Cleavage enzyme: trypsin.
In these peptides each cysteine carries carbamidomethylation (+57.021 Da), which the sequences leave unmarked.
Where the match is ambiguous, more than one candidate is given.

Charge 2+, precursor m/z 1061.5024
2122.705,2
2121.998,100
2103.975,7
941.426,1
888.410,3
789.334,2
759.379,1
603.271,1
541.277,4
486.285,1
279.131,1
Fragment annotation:
y5	541.28
y7 +AF	759.38
b7	789.33
b8 +V	888.41
precursor	2122.00
Likeliest peptide: ELASLCDVFVNDAFGTAHR (tentative, 60%); or another sequence or form (tentative, 40%)